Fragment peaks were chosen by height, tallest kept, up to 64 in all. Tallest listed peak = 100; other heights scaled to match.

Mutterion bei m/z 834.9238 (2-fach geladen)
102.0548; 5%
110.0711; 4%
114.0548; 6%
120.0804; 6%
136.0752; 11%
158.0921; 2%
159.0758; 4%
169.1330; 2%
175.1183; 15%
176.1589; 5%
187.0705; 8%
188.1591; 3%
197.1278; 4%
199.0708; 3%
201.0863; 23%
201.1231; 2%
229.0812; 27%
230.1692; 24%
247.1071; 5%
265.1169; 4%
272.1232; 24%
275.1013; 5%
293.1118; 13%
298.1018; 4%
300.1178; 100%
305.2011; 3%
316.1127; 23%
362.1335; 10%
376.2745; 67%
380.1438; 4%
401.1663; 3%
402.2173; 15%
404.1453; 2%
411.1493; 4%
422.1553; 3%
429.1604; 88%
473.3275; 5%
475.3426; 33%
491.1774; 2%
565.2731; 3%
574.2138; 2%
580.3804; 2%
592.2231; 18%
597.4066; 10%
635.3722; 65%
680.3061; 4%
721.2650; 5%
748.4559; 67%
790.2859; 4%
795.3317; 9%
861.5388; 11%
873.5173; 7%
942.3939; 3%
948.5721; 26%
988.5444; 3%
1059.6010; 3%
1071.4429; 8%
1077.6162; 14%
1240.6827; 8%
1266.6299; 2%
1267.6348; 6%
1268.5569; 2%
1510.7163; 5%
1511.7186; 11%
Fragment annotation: 102.0548 = Imm-E; 114.0548 = b1; 136.0752 = Imm-Y; 159.0758 = int(DA-CO); 187.0705 = int(DA); 201.0863 = a2; 201.1231 = int(SI); 229.0812 = b2; 230.1692 = tag ion; 265.1169 = int(EY-CO); 272.1232 = a3; 275.1013 = int(EY-H2O); 293.1118 = int(EY); 298.1018 = int(DAE-H2O); 300.1178 = b3; 316.1127 = int(DAE); 362.1335 = int(YES-H2O); 376.2745 = y1; 380.1438 = int(YES); 401.1663 = a4; 404.1453 = int(EYE-H2O); 411.1493 = b4-H2O; 422.1553 = int(EYE); 429.1604 = b4; 475.3426 = y2; 574.2138 = b5-H2O; 592.2231 = b5; 635.3722 = y3; 721.2650 = b6; 748.4559 = y4; 790.2859 = b7-H2O; 861.5388 = y5; 948.5721 = y6; 1059.6010 = y7-H2O; 1077.6162 = y7; 1240.6827 = y8
Match: (ac)-ADAEYESILC(cam)VK(tmt)
Confidence: 0.99
Other candidates: none
Mods: acetylation on the N-terminus, carbamidomethylation on C10 and a TMT 6/10/11-plex tag on K12
Elemental formula: C70[13C]4H118N15[15N]O25S
Calculated mass: 1667.8279 Da
Precursor error: +3.1 ppm
Cleavages seen: 11 of 11
Taxon: Nematostella vectensis

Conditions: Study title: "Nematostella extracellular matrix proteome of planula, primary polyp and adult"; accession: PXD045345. The sample originates from Nematostella vectensis. The sample: material: decellularized mesoglea (extracellular matrix). Proteins were digested with trypsin. The data come from Q Exactive.